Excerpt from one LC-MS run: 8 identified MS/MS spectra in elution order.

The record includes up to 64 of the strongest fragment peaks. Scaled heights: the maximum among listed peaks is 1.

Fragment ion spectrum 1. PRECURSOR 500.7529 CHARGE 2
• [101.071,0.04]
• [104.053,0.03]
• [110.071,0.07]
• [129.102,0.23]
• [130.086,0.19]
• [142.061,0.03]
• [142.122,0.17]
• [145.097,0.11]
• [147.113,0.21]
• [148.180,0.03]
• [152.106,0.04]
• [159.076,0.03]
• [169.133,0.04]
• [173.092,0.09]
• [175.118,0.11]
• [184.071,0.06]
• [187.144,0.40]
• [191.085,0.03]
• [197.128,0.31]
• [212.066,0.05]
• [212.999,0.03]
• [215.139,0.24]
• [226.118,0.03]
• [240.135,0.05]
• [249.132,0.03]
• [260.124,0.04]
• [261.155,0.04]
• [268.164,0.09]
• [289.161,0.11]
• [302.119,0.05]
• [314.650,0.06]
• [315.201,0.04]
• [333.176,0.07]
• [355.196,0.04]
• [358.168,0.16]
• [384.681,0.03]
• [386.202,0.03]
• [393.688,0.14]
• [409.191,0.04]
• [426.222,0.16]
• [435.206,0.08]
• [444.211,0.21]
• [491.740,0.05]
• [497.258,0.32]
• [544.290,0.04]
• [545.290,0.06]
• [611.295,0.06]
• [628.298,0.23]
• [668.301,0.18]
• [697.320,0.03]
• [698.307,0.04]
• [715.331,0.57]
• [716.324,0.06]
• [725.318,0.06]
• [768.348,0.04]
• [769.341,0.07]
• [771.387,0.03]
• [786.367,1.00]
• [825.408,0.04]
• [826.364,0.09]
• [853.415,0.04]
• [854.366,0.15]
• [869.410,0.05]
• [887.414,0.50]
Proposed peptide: ITASMAHNR, high, 99%
Theoretical neutral mass: 999.4920 Da
Interpreted peaks: 786.367 y7; 715.331 y6; 887.414 y8; 187.144 a2; 497.258 y4; 197.128 b2-H2O; 215.139 b2; 628.298 y5; 444.211 y8^2; 358.168 y6^2; 426.222 y3; 393.688 y7^2; 145.097 int TA-CO; 175.118 y1; 289.161 y2; 268.164 b3-H2O; 173.092 int TA; 435.206 y8-H2O^2; 769.341 y7-NH3; 110.071 Imm-H; 314.650 y5^2; 869.410 y8-H2O; 355.196 b4-H2O; 698.307 y6-NH3; 260.124 int TAS; 409.191 y3-NH3; 159.076 int AS; 384.681 y7-H2O^2; 249.132 y4^2; 104.053 Imm-M; 697.320 y6-H2O

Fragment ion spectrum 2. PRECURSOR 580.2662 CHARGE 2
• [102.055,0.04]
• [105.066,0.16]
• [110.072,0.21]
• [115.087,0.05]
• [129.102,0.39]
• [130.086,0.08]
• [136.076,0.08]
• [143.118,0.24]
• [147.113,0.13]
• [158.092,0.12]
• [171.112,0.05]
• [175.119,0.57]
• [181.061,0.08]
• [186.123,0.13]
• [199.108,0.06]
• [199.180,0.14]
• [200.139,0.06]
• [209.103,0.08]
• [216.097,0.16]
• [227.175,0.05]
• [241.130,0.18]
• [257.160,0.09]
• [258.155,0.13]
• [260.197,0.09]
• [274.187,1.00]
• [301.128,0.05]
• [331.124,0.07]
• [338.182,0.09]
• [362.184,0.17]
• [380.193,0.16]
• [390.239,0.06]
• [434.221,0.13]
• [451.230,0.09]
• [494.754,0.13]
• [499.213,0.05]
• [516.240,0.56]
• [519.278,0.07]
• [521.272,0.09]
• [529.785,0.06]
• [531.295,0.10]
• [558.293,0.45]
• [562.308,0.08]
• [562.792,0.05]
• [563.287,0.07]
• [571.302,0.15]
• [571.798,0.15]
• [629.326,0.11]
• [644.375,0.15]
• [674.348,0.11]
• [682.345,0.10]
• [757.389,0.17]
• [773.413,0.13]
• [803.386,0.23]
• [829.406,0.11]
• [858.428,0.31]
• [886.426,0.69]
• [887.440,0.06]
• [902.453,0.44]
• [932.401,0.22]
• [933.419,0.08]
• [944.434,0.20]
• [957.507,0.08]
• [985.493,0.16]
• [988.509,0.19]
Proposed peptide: SQDFYEKDK, fairly high, 90%
Theoretical neutral mass: 1158.5193 Da
Interpreted peaks: 129.102 y1-H2O; 944.434 y7; 216.097 b2; 147.113 y1; 829.406 y6; 682.345 y5; 130.086 y1-NH3; 136.076 Imm-Y; 331.124 b3; 519.278 y4; 102.055 Imm-E

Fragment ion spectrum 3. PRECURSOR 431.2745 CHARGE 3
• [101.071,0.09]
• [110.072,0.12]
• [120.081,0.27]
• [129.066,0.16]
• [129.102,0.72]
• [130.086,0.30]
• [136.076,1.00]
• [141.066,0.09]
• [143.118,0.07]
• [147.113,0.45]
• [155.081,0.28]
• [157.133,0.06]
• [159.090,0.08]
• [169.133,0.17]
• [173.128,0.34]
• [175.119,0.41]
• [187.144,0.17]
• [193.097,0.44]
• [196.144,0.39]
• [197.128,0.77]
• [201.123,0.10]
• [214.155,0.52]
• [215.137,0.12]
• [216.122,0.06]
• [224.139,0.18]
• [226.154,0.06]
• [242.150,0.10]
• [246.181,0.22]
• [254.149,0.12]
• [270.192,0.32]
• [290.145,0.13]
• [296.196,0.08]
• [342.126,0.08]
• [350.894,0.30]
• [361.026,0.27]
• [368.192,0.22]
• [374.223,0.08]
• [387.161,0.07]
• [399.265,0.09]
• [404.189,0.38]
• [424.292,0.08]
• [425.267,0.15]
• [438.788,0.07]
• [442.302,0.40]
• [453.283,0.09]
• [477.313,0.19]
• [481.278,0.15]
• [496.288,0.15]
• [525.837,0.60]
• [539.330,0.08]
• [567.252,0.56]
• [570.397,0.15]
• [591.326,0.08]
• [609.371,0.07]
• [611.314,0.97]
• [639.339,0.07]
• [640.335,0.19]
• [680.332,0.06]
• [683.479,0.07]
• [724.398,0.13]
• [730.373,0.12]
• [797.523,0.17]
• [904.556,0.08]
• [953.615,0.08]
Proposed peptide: QLPGVNIKPVVK, high, 99%
Theoretical neutral mass: 1290.8024 Da
Interpreted peaks: 129.102 y1-H2O; 525.837 y10^2; 214.155 a2; 147.113 y1; 442.302 y4; 173.128 y3^2; 350.894 y10^3; 130.086 y1-NH3; 368.192 int PGVN; 246.181 y2; 477.313 y9^2; 224.139 b2-H2O; 797.523 y7; 481.278 int PGVNI; 425.267 parent-H2O^3; 570.397 y5; 254.149 int PGV; 242.150 b2; 399.265 y7^2; 101.071 a1; 453.283 int NIKP; 424.292 y4-H2O; 953.615 y9; 296.196 int PVV; 591.326 b6-H2O; 683.479 y6; 609.371 int PGVNIK
Another precursor seems to contribute: RLPEDLYNDR, charge 3, m/z 430.89; its peaks: 175.119 y1; 270.192 b2; 290.145 y2; 404.189 y3; 496.288 b4; 567.252 y4; 611.314 b5; 680.332 y5; 724.398 b6

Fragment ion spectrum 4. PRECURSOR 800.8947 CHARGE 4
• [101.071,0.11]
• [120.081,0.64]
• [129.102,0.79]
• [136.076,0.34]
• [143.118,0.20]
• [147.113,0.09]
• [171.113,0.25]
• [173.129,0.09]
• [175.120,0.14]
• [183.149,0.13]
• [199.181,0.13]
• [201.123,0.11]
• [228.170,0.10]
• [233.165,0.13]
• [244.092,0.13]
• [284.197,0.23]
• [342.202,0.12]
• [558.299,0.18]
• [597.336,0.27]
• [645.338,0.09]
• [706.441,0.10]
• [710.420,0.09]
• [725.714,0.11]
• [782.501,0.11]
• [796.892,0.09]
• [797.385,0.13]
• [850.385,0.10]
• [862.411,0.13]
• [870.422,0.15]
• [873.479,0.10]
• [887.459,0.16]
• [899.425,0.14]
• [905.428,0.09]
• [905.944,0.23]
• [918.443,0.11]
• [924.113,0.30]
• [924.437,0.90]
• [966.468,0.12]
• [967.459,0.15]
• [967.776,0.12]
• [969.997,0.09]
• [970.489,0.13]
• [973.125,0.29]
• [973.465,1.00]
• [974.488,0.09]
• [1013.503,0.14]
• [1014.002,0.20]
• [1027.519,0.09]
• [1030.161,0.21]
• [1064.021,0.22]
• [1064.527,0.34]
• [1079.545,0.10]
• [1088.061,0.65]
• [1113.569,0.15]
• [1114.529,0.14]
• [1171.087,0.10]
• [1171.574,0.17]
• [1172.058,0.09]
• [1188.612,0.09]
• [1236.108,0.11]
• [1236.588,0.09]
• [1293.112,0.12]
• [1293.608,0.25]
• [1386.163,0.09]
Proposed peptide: IGIFGQDEDVTSKAFTGREFDELSPSAQR, high, 99%
Theoretical neutral mass: 3199.5422 Da
Interpreted peaks: 120.081 Imm-F; 1064.527 y19^2 M+1; 924.113 y25^3; 973.125 y26^3; 171.113 b2; 1293.608 y23^2 M+1; 284.197 b3; 905.944 y16^2; 1064.021 y19^2; 143.118 a2; 1014.002 y18^2 M+1; 558.299 y5; 887.459 y8; 870.422 y15^2; 1113.569 y20^2; 175.120 y1; 1013.503 y18^2; 862.411 y23^3; 1293.112 y23^2; 101.071 Imm-Q; 1171.087 y21^2; 969.997 y17^2; 645.338 y6; 796.892 y14^2

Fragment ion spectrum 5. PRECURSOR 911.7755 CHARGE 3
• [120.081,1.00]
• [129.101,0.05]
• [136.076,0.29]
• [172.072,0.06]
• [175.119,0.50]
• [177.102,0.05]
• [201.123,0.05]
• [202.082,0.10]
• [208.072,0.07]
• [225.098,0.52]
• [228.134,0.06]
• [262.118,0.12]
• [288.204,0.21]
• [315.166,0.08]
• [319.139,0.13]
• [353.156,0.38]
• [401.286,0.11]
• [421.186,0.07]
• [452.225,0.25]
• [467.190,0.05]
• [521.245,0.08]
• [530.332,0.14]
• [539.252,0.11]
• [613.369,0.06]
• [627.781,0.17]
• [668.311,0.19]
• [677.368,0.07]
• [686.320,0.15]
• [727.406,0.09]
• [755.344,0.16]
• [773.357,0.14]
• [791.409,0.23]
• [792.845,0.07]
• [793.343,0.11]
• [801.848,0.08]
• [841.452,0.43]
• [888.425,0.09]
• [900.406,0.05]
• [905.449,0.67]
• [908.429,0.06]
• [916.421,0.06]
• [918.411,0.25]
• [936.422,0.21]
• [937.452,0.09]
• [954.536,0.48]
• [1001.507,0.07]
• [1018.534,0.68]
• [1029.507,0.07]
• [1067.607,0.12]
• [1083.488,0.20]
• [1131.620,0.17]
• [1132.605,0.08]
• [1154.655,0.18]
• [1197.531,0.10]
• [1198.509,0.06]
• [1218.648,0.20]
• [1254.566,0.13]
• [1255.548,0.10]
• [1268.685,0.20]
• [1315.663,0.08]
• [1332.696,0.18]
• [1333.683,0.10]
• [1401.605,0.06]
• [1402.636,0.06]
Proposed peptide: SHQVSFSYFNGFNSLLNNM[+15.9949]ELIR, high, 99%
Theoretical neutral mass: 2732.3017 Da
Interpreted peaks: 120.081 Imm-F; 1018.534 y8; 905.449 y7; 225.098 b2; 175.119 y1; 954.536 y8-CH4SO; 841.452 y7-CH4SO; 353.156 b3; 136.076 Imm-Y; 452.225 b4; 918.411 b8-H2O; 791.409 y6; 936.422 b8; 288.204 y2; 1218.648 y10; 1083.488 b9; 668.311 b6-H2O; 1154.655 y10-CH4SO; 1332.696 y11; 1131.620 y9; 627.781 b11^2; 755.344 b7-H2O; 686.320 b6; 530.332 y4; 773.357 b7; 1254.566 b11; 319.139 int FNG; 262.118 int FN; 539.252 b5; 793.343 b14-NH3^2; 401.286 y3; 1197.531 b10; 202.082 int NS; 888.425 y7-NH3; 727.406 y6-CH4SO; 521.245 b5-H2O; 801.848 b14^2; 1315.663 y11-NH3; 315.166 int QVS; 677.368 y5; 792.845 b14-H2O^2; 1001.507 y8-NH3; 228.134 int QV; 172.072 int NG; 613.369 y5-CH4SO; 908.429 a8; 201.123 int SL

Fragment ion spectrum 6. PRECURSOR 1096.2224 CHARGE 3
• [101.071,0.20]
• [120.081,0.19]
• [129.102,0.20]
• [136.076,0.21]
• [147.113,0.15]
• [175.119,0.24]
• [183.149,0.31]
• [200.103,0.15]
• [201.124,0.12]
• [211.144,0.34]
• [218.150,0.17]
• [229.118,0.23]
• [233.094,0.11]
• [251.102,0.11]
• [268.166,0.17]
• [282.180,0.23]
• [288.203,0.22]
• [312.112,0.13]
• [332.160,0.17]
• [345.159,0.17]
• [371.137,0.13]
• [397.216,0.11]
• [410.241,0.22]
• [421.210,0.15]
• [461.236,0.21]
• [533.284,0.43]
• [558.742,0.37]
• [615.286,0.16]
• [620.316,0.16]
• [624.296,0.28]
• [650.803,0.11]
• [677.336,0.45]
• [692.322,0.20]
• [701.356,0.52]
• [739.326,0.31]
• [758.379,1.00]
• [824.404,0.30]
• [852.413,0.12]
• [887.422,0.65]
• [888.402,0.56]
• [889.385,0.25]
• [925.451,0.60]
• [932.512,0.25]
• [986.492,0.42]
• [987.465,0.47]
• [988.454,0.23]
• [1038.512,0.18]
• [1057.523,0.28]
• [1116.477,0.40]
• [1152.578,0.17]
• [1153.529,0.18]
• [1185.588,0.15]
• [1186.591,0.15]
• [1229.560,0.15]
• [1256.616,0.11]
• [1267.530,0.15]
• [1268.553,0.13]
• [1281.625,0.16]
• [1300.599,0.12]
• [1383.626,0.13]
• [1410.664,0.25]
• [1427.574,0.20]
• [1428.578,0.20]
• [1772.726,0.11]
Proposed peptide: YSVAYAAQKPWLLNATVEENITFGSPFNR, fairly high, 90%
Theoretical neutral mass: 3285.6459 Da
Interpreted peaks: 925.451 y8; 677.336 y6; 533.284 y4; 824.404 y7; 1410.664 y12; 175.119 y1; 136.076 Imm-Y; 101.071 Imm-Q; 120.081 Imm-F; 1152.578 y10; 332.160 b3-H2O; 620.316 y5; 1281.625 y11; 421.210 b4; 233.094 b2-H2O; 251.102 b2

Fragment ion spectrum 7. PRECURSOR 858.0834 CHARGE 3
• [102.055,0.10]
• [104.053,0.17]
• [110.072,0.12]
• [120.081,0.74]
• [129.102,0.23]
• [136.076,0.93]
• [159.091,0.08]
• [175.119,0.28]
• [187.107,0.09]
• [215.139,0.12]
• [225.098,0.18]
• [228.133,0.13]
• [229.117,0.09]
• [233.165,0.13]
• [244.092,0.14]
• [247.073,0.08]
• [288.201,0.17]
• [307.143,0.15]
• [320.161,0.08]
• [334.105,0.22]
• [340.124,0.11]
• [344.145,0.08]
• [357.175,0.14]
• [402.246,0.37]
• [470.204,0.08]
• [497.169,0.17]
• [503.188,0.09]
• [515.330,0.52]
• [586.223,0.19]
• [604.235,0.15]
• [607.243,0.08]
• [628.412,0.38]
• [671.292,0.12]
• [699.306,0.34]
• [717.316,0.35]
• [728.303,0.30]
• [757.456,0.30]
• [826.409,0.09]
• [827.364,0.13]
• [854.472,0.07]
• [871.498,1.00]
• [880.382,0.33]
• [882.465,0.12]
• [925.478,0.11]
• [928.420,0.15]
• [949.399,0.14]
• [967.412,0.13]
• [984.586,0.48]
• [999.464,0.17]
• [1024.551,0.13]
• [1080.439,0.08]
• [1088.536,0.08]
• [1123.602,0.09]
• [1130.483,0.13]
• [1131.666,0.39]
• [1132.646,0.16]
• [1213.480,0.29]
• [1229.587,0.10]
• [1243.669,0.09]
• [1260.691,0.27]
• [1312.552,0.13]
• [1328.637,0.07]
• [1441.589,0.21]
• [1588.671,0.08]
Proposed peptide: SHDYTIYSMDVEFINEILNIR, high, 99%
Theoretical neutral mass: 2571.2315 Da
Interpreted peaks: 871.498 y7; 136.076 Imm-Y; 120.081 Imm-F; 515.330 y4; 984.586 y8; 628.412 y5; 402.246 y3; 717.316 b6; 699.306 b6-H2O; 880.382 b7; 757.456 y6; 1213.480 b10; 175.119 y1; 1260.691 y10; 334.105 int SMD; 1441.589 b12; 586.223 b5-H2O; 225.098 b2; 104.053 Imm-M; 288.201 y2; 497.169 int YSMD; 604.235 b5; 949.399 b8-H2O; 357.175 int INE; 244.092 int NE; 1312.552 b11; 228.133 int IN; 967.412 b8; 110.072 Imm-H; 215.139 int TI; 340.124 b3; 102.055 Imm-E; 1243.669 y10-NH3; 503.188 b4; 229.117 int VE; 247.073 int MD; 344.145 int DVE; 1588.671 b13; 607.243 b10^2; 1080.439 b9-H2O; 854.472 y7-NH3

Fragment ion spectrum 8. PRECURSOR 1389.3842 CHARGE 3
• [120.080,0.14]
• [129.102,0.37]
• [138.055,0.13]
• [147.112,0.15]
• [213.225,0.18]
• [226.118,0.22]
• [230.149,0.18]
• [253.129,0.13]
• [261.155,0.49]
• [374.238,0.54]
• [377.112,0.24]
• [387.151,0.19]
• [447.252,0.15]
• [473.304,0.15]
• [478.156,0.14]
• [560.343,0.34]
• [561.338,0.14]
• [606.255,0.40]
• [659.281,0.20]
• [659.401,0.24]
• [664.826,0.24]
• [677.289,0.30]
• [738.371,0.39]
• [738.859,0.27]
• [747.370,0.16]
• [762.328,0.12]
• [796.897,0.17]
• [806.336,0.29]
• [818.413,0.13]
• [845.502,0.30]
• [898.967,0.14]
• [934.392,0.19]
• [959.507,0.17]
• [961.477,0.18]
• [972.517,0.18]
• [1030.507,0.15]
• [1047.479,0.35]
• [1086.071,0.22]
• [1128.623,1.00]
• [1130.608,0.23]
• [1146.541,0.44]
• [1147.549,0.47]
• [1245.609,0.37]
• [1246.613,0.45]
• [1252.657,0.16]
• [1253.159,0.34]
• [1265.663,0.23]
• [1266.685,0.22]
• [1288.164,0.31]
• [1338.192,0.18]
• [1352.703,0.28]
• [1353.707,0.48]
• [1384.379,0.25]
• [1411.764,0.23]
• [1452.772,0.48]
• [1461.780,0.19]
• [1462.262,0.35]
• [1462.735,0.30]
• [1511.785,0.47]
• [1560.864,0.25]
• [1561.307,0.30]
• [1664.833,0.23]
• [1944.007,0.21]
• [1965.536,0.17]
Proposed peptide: SEC[+57.0215]TKAEQLVVTFVAGYIAGVFC[+57.0215]AIVSHPADSVVSVLNK, high, 99%
Theoretical neutral mass: 4165.1228 Da
Interpreted peaks: 1128.623 y11; 374.238 y3; 261.155 y2; 1452.772 y28-NH3^2; 1147.549 b10 M+1; 1246.613 b11 M+1; 1146.541 b10; 606.255 b5; 738.371 b13-H2O^2; 129.102 y1-H2O; 1245.609 b11; 1047.479 b9; 560.343 y5; 677.289 b6; 845.502 y8; 806.336 b7; 1352.703 y13; 738.859 b13-NH3^2; 659.401 y6; 664.826 b12-H2O^2; 377.112 b3; 1265.663 y12; 659.281 b6-H2O; 934.392 b8; 230.149 int TK; 796.897 b14^2; 747.370 b13^2; 473.304 y4; 147.112 y1; 478.156 b4; 120.080 Imm-F

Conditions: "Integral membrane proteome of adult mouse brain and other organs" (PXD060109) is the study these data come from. The sample analysed here came from Mus musculus. Membrane preparations extracted with 100 mM Na2CO3 pH 11, pellets solubilized in ComplexioLyte91, short SDS-PAGE, in-gel tryptic digestion; nanoLC C18 reversed-phase, LTQ Orbitrap XL (also Q Exactive HF-X), label-free quantification. Recorded for this sample: genotype: wild type; material: heart; extract: integral membrane fraction (carbonate-extracted); time: adult. The digestion used trypsin.